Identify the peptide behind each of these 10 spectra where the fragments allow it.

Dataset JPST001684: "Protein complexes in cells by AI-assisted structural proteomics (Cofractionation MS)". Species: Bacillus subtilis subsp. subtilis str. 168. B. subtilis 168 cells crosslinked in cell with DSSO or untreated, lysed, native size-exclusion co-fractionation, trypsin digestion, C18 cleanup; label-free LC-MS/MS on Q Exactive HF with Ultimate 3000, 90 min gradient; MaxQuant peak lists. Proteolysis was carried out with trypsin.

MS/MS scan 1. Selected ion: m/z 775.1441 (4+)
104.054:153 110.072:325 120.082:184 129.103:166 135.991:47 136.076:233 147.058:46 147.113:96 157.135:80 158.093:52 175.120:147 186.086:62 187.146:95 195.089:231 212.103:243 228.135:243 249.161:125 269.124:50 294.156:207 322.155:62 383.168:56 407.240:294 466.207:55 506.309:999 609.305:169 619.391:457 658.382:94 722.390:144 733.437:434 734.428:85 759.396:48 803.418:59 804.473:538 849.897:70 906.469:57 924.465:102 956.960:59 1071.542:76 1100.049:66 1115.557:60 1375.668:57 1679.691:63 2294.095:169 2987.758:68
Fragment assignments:
506.309 b5
804.473 b8
619.391 b6
733.437 b7
110.072 immonium H
407.240 b4
212.103 int PN
228.135 int IN
195.089 b2
294.156 b3
120.082 immonium F
609.305 y5
2294.095 y21
104.054 immonium M
175.120 y1
722.390 y6
924.465 y8
1071.542 y9
322.155 y2
186.086 int NA
383.168 int PNGN
158.093 y1-NH3
269.124 int PNG
Putative IDs:
#1 HGVIVINAPNGNTISTAEHTFAMISSLM[+15.9949]R, probable, 90%
Monoisotopic mass: 3096.5485 Da | Mass error: -0.4 ppm | Bonds covered: 13 of 28 | Protein match: D-3-phosphoglycerate dehydrogenase (serA, P35136)

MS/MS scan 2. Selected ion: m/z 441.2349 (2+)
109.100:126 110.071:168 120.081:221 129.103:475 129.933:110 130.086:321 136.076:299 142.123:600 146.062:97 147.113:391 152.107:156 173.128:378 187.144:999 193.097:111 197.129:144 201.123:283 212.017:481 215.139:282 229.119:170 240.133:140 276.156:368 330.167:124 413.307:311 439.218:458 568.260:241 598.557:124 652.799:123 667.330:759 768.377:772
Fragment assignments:
187.144 a2
768.377 y6
667.330 y5
129.103 y1-H2O
439.218 y3
147.113 y1
173.128 int TV-CO
276.156 y2
130.086 y1-NH3
136.076 immonium Y
201.123 int TV
215.139 b2
568.260 y4
229.119 int VE
197.129 b2-H2O
330.167 int TVE
Putative IDs:
#1 ITVEYEK, secure, 99%
Monoisotopic mass: 880.4542 Da | Mass error: +1.2 ppm | Bonds covered: 6 of 6 | Protein match: Two-component system WalR/WalK regulatory protein YycI (yycI, Q45612)

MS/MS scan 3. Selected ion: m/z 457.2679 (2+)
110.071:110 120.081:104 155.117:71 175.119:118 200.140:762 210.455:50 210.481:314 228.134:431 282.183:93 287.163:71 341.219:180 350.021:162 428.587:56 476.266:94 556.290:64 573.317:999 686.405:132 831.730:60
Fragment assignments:
573.317 y5
200.140 a2
228.134 b2
341.219 b3
686.405 y6
175.119 y1
476.266 y4
287.163 y5^2
556.290 y5-NH3
Putative IDs:
#1 NLLPGMIR, secure, 98%
Monoisotopic mass: 912.5215 Da | Mass error: -0.3 ppm | Bonds covered: 4 of 7 | Protein match: Uncharacterized oxidoreductase YmfI (ymfI, O31767)

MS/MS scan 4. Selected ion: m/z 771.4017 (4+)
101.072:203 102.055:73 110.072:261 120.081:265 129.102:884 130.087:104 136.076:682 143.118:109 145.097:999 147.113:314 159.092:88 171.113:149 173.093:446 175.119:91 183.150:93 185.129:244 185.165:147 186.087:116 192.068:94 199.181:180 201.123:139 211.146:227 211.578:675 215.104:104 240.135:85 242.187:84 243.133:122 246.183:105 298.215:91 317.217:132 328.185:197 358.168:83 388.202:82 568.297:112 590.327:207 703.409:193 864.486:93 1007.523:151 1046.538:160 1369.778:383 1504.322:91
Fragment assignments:
145.097 a2
129.102 y1-H2O
136.076 immonium Y
173.093 b2
1369.778 y12
147.113 y1
110.072 immonium H
590.327 y5
101.072 immonium Q
328.185 int DVL
703.409 y6
1046.538 y9
171.113 int AV
201.123 int LS
317.217 y3
243.133 int LE
186.087 int AN
568.297 int PLLED
143.118 int AV-CO
246.183 y2
130.087 y1-NH3
215.104 int DV
159.092 immonium W
242.187 int IK
358.168 b4
102.055 immonium E
Putative IDs:
#1 TANAAAGHDQAYSDIKVPLLEDVLSWAVK, probable, 90%
Monoisotopic mass: 3081.5771 Da | Mass error: +0.2 ppm | Bonds covered: 9 of 28 | Protein match: Uncharacterized protein YqiK (yqiK, P54527)

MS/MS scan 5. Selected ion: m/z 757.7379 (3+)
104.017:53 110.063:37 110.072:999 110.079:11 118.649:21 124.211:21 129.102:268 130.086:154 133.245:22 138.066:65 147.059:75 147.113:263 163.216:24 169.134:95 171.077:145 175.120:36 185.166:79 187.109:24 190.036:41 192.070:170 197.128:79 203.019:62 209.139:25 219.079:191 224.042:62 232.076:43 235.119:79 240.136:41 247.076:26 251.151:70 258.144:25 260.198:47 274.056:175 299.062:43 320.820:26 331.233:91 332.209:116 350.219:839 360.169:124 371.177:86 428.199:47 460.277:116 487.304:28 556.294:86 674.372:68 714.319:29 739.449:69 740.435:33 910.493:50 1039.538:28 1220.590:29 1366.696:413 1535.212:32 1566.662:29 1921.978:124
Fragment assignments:
110.072 immonium H
350.219 b3
1366.696 y12
129.102 y1-H2O
147.113 y1
130.086 y1-NH3
360.169 int C[+71.0371]GK
1921.978 y17
332.209 b3-H2O
460.277 y4
169.134 int PV-CO
331.233 y3
556.294 int PVC[+71.0371]GK
371.177 int PVC[+71.0371]
235.119 int HP
197.128 int PV
185.166 a2
251.151 int LH
674.372 y6
910.493 y8
428.199 int PVC[+71.0371]G
260.198 y2
232.076 int C[+71.0371]G
1039.538 y9
Putative IDs:
#1 VLHPVC[+71.0371]GKPMVEHVVDEALK, probable, 90%
Protein match: Bifunctional protein GlmU (glmU, P14192)

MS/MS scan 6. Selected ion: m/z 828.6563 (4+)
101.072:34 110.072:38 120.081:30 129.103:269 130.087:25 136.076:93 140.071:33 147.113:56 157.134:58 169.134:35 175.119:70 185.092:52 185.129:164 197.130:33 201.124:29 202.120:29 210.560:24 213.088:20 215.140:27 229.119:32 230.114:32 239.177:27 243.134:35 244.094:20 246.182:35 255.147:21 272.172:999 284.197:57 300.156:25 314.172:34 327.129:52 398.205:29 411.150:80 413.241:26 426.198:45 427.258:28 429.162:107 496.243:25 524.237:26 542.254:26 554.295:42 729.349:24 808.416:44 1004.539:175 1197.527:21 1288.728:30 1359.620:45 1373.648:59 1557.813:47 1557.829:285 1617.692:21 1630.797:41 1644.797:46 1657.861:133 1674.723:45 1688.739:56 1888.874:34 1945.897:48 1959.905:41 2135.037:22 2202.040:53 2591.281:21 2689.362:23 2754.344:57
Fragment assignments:
129.103 y1-H2O
1004.539 y9
429.162 b4-NH3
136.076 immonium Y
147.113 y1
327.129 b3-H2O
808.416 y7
1959.905 b18-CH4SO
110.072 immonium H
246.182 y2
101.072 a1
230.114 b2
1288.728 y12
120.081 immonium F
202.120 a2
542.254 b5-NH3
130.087 y1-NH3
2689.362 y25-CH4SO
213.088 b2-NH3
Putative IDs:
#1 QTDTIYFTSHM[+15.9949]DTVVPGNGVKPVVENGYVK, uncertain, 60%

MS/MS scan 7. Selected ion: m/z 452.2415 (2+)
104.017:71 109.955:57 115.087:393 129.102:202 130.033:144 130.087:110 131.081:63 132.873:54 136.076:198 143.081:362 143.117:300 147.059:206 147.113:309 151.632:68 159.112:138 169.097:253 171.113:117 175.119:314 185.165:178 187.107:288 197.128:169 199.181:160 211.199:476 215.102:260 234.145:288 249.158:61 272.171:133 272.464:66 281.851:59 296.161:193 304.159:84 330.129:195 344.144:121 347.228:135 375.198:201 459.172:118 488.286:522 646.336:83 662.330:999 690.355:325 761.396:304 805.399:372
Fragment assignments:
662.330 y5
488.286 y4
115.087 a2
143.081 b2
175.119 y1
761.396 y6
375.198 y3
304.159 y2
Putative IDs:
#1 AAVC[+71.0371]LAER, probable, 90%
Protein match: Transcriptional regulator MtlR (mtlR, P96574)

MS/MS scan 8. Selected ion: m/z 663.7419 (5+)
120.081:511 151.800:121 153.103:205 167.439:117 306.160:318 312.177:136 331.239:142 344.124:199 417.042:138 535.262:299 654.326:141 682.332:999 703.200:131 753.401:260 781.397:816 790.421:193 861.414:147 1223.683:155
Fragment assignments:
682.332 b6
781.397 b7
120.081 immonium F
306.160 y2
535.262 b5
753.401 a7
790.421 y13^2
Putative IDs:
#1 RYGSAFVPMDEALAQVVIDLSNRPHLEMR, uncertain, 60%

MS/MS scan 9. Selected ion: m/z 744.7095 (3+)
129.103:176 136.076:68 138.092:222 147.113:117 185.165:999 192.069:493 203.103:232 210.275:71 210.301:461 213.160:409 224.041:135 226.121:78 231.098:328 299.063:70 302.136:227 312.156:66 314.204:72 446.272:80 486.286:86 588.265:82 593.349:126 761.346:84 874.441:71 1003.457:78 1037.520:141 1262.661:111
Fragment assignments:
185.165 a2
213.160 b2
231.098 int TE
203.103 int TE-CO
302.136 int TEA
129.103 y1-H2O
1037.520 y9
593.349 y5
147.113 y1
1262.661 y11
446.272 y4
226.121 int PQ
314.204 b3
Putative IDs:
#1 LVTEALDNNPQSIEDFKNGK, probable, 90%
Monoisotopic mass: 2231.1070 Da | Mass error: -0.1 ppm | Bonds covered: 7 of 19 | Protein match: Aspartyl/glutamyl-tRNA(Asn/Gln) amidotransferase subunit B (gatB, O30509)

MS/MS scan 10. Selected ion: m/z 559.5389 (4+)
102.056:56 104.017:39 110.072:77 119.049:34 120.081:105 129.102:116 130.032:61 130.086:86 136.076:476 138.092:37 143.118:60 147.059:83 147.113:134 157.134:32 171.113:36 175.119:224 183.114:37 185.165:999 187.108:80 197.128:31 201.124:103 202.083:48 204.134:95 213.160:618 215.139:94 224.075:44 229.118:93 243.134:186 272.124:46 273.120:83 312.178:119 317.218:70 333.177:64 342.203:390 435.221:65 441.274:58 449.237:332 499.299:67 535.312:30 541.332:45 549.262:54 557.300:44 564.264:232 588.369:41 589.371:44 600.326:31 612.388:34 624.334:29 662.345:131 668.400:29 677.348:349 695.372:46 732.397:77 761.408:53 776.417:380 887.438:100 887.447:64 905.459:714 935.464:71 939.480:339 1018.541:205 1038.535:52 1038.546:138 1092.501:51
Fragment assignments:
136.076 immonium Y
939.480 b8
1038.546 b9
147.113 y1
662.345 y6
129.102 y1-H2O
120.081 immonium F
130.086 y1-NH3
110.072 immonium H
935.464 y8
435.221 y4
333.177 b6-NH3^2
102.056 immonium E
549.262 y5
761.408 y7
535.312 b5
Putative IDs:
#1 RGAHIFEQVYVC[+71.0371]VLNNSSK, probable, 90%
Protein match: Phosphopantetheine adenylyltransferase (coaD, O34797)